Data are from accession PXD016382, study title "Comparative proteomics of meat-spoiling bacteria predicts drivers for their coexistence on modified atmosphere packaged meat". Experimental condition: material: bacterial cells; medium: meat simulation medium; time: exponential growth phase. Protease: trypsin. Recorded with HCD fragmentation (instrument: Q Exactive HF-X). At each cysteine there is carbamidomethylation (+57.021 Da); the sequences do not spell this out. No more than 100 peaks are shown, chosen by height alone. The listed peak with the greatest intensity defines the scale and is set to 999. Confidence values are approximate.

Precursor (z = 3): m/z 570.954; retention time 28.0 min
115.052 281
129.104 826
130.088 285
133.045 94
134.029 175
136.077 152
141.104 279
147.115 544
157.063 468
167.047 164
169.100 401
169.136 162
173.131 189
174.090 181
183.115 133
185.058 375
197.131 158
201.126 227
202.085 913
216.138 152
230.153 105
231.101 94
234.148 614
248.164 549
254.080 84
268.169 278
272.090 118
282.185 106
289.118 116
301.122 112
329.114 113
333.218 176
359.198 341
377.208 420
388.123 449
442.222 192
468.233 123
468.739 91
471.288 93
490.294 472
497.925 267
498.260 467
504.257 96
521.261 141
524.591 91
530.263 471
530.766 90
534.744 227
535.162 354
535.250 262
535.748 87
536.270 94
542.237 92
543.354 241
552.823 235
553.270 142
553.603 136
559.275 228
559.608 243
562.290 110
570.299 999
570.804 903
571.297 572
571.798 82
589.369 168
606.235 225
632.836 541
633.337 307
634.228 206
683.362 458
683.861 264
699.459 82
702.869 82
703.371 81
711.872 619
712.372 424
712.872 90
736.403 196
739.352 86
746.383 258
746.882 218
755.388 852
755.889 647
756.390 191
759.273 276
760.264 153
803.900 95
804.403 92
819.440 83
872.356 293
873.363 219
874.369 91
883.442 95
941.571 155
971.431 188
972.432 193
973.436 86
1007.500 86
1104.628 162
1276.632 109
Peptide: SNSGTCYNQRPIVSK [firm, 99%]
Elemental formula: C70H115N23O25S | Calculated mass: 1709.8155 Da | Share of listed intensity explained: 42% | Bond coverage: 11 of 14 | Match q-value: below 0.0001 | Source protein: DNA-directed RNA polymerase subunit beta (rpoB, A0AAW8RC42) | Location: 717-731 | Measured neutral mass: 1709.840 Da
Annotation: 129.104 (y1-H2O), 130.088 (y1-NH3), 133.045 (imm(C(cam))), 136.077 (imm(Y)), 147.115 (y1), 174.090 (a2), 185.058 (b2-NH3), 202.085 (b2), 216.138 (y2-H2O), 234.148 (y2), 272.090 (b3-NH3), 289.118 (b3), 329.114 (b4-NH3), 333.218 (y3), 471.288 (y8++), 543.354 (y5), 552.823 (y9++), 632.836 (y10++), 633.337 (y10++ isotope), 683.362 (y11++), 683.861 (y11++ isotope), 699.459 (y6), 702.869 (y12-H2O++), 703.371 (y12-H2O++ isotope), 711.872 (y12++), 712.372 (y12++ isotope), 712.872 (y12++ 2nd isotope), 739.352 (b13++), 746.383 (y13-H2O++), 746.882 (y13-H2O++ isotope), 755.388 (y13++), 755.889 (y13++ isotope), 756.390 (y13++ 2nd isotope), 803.900 (y14-NH3++), 804.403 (y14-NH3++ isotope), 941.571 (y8), 1104.628 (y9)
Probably co-isolated: EEM[Oxidation]M[Oxidation]VIETK [z=2] - 248.164 (y2), 377.208 (y3), 490.294 (y4), 736.403 (y6), 883.442 (y7)